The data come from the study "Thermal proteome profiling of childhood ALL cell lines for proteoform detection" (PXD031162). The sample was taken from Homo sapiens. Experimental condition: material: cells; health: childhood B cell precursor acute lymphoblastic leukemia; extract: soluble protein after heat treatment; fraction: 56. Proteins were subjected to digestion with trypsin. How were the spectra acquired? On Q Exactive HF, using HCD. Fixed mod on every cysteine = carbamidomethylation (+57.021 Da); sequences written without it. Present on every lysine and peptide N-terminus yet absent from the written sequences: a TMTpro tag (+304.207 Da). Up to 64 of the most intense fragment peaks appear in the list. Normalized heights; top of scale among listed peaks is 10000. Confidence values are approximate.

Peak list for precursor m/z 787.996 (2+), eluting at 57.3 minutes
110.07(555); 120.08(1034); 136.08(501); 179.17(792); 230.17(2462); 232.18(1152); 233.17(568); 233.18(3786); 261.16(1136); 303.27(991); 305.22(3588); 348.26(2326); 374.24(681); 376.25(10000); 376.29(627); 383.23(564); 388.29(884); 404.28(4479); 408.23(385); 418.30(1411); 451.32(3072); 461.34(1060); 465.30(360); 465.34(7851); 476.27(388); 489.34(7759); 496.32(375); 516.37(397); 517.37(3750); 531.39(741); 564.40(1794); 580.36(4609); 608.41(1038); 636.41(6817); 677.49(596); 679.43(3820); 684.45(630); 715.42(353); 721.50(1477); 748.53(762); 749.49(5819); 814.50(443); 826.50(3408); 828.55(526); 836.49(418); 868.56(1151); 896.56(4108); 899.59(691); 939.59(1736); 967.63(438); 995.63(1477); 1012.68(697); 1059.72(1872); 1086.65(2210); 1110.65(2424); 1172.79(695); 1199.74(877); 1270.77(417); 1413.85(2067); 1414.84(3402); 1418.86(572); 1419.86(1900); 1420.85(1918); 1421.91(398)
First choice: no peptide assigned
Observed mass: 1573.977 Da